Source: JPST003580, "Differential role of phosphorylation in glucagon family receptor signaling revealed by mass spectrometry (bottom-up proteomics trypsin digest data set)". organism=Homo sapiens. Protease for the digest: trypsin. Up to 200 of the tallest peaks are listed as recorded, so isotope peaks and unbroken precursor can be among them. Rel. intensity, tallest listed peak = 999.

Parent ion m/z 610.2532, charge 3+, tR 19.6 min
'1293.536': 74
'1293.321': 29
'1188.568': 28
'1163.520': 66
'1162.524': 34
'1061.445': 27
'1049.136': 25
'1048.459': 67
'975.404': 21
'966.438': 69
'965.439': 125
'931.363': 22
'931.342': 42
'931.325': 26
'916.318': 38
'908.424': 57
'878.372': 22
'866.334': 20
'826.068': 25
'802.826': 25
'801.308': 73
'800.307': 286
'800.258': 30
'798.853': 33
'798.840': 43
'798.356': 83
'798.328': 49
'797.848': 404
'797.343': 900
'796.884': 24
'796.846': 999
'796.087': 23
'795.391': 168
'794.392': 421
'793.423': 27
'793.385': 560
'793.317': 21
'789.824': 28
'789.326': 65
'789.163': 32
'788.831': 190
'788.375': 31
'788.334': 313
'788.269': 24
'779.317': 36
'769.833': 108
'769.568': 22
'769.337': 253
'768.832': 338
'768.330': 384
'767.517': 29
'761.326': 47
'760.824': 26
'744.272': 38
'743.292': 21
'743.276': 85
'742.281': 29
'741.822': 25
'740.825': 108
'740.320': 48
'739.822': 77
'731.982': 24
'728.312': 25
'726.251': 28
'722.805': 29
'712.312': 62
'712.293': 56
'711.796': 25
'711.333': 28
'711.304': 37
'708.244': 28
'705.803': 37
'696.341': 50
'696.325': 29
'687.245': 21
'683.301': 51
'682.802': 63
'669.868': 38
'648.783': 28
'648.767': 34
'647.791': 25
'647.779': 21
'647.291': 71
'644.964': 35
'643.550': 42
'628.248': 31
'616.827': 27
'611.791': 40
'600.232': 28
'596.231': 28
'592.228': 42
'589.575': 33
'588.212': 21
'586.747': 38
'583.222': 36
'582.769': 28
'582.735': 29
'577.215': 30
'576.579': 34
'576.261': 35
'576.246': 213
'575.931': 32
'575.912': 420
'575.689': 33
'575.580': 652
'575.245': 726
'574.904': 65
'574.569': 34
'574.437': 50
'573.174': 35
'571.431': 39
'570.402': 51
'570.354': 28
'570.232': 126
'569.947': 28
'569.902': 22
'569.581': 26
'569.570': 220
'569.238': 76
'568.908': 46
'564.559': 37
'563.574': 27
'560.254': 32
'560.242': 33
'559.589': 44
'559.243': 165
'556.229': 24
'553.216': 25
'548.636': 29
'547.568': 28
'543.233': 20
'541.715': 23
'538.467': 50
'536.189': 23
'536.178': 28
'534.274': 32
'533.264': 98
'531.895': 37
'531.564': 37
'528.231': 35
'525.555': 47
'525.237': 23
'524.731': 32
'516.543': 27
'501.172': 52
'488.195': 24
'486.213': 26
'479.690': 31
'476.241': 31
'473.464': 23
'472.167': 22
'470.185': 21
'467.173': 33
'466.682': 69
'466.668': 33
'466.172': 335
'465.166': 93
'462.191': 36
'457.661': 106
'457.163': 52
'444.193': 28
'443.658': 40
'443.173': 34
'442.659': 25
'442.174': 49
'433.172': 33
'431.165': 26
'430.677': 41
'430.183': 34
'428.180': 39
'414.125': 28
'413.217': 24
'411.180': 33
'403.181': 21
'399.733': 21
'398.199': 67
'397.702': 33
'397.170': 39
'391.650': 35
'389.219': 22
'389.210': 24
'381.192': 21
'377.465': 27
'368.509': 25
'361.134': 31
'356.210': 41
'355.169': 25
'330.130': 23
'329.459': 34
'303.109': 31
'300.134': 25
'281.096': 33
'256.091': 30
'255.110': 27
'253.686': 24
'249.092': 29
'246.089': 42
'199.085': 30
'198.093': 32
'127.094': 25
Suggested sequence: [Carbamidomethyl]-MGGGGAMNMGDPYGSGGQK [35%]; or anything else [65%]
Observed mass: 1827.738 Da
What each peak is: {"246.089": "b2", "303.109": "b3", "389.210": "y4", "470.185": "b6-H2O", "476.241": "y5", "488.195": "b6", "533.264": "y6", "696.325": "y7", "793.385": "y8", "794.392": "y8 13C", "795.391": "y8 13C2", "965.439": "y10", "966.438": "y10 13C"}